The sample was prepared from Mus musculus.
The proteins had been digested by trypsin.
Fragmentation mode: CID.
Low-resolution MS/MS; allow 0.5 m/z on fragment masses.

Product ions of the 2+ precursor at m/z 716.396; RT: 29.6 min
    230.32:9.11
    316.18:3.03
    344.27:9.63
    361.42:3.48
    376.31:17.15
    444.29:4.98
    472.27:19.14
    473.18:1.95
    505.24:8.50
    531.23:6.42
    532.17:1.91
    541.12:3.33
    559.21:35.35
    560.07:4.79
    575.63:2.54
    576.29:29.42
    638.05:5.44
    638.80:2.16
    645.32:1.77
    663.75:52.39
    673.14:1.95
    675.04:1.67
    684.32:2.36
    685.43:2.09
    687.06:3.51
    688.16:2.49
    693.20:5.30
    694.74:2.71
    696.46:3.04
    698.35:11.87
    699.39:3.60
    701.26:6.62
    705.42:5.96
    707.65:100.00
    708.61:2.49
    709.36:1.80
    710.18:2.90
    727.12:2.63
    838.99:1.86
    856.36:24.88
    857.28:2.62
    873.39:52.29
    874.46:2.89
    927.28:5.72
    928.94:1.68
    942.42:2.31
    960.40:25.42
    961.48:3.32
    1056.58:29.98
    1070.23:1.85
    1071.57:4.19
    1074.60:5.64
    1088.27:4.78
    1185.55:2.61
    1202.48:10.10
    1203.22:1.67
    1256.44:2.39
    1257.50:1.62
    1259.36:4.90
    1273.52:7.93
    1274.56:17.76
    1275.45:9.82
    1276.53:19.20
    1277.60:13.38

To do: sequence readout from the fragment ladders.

The precursor is at m/z 716.396, its charge is 2+, and its neutral mass is 1430.777 Da.

y ladder (C-terminus first), start = water + proton (19.018):
y1 376.31: +357.29 = K(+229.16)
y2 505.24: +128.93 = E
y3 576.29: +71.05 = A
y4 705.42: +129.13 = E
y6 873.39: +167.97 = maybe A + P; order not shown
y7 960.40: +87.01 = S
The gap from the last y ion to the whole peptide (MH+) is 471.38, which corresponds to maybe E + L/I, or N + Q, after taking off the terminal +229.16; order not shown

Series: b; read from: N-terminus; start: a proton (1.007):
b1 344.27: +343.26 = N with the terminal +229.16
b2 472.27: +128.00 = Q
b3 559.21: +86.94 = S
b? 856.36: +297.15 = maybe C(+57.02) + H; order not shown
b? 927.28: +70.92 = A
b? 1056.58: +129.30 = E
Spacing between the final b ion and MH+ minus water: 357.19 = K(+229.16)

These steps get as far as [+229.1629]-NQS<167.97>EAEK[+229.1629], leaving the gaps open.

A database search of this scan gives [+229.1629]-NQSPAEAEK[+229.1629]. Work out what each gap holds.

167.97 = PA (calculated 168.090)
Peptide mass: 1430.777 Da (calculated).

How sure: 99%
Annotation: a1 (316.18), b1 (344.27), y1 (376.31), a2 (444.29), b2 (472.27), b2 iso1 (473.18), y2 (505.24), a3 (531.23), b3-H2O (541.12), b3 (559.21), b3 iso1 (560.07), y3 (576.29), y4 (705.42), precursor-H2O²⁺ (707.65), b5-NH3 (710.18), b6 (856.36), b6 iso1 (857.28), y6 (873.39), y6 iso1 (874.46), b7 (927.28), y7-H2O (942.42), y7 (960.40), y7 iso1 (961.48), b8 (1056.58), y8-NH3 (1071.57)